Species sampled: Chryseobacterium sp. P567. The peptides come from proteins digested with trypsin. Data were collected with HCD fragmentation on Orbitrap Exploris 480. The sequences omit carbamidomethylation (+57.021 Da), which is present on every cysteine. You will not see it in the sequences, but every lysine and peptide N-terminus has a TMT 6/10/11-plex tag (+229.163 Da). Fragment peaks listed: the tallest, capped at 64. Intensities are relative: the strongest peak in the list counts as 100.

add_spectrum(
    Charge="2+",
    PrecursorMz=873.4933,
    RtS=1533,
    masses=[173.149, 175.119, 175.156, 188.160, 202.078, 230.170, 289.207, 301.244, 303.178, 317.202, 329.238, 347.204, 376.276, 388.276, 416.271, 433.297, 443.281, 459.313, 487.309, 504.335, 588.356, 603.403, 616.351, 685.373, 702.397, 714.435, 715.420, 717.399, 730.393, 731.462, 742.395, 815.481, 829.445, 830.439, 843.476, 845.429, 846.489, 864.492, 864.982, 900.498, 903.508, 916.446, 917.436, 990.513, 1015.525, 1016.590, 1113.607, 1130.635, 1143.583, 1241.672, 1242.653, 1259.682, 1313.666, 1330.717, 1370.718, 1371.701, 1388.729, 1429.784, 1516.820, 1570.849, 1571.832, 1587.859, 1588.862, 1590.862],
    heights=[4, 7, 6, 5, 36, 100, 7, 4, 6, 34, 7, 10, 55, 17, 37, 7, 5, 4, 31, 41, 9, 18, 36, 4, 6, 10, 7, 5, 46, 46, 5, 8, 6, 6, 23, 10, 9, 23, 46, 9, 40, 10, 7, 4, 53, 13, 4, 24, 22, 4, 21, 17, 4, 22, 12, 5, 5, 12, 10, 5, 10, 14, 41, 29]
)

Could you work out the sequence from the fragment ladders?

Precursor record: m/z 873.4933 | charge 2+ | neutral mass 1744.972 Da.

Starting from water plus a proton (19.018), the y series reads from the C-terminus:
y1 376.276: +357.258 = K(+229.16)
y2 504.335: +128.059 = Q
y3 603.403: +99.068 = V
y4 731.462: +128.059 = Q
y5 846.489: +115.027 = D
y6 903.508: +57.019 = G
y7 1016.590: +113.082 = L/I
y8 1130.635: +114.045 = N
y9 1259.682: +129.047 = E
y10 1330.717: +71.035 = A
y11 1429.784: +99.067 = V
From the last y ion to the intact peptide (MH+): 316.20 = S with the terminal +229.16

b ions, from the N-terminus, starting at a proton (1.007):
b1 317.202: +316.195 = S with the terminal +229.16
b2 416.271: +99.069 = V
b3 487.309: +71.038 = A
b4 616.351: +129.042 = E
b5 730.393: +114.042 = N
b6 843.476: +113.083 = L/I
b7 900.498: +57.022 = G
b8 1015.525: +115.027 = D
b9 1143.583: +128.058 = Q
b10 1242.653: +99.070 = V
b11 1370.718: +128.065 = Q
Remaining mass between the last b ion and MH+ - H2O: 357.25 = K(+229.16)

Record: peptide SVAENLGDQVQK, matched; mass 1744.973 Da, calculated. Telling L from I takes more than these masses.

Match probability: 99%
Assigned peaks: cleaved tag 230.17, a1 289.21, b1 317.20, y1 376.28, a2 388.28, b2 416.27, a3 459.31, b3 487.31, y2 504.34, a4 588.36, y3 603.40, b4 616.35, a5 702.40, y4-NH3 714.44, b5 730.39, y4 731.46, a6 815.48, b6 843.48, y5 846.49, p-H2O++ 864.49, p-NH3++ 864.98, b7 900.50, y6 903.51, b8 1015.53, y7 1016.59, y8-NH3 1113.61, y8 1130.64, b9 1143.58, y9-H2O 1241.67, b10 1242.65, y9 1259.68, y10 1330.72, b11 1370.72, y11 1429.78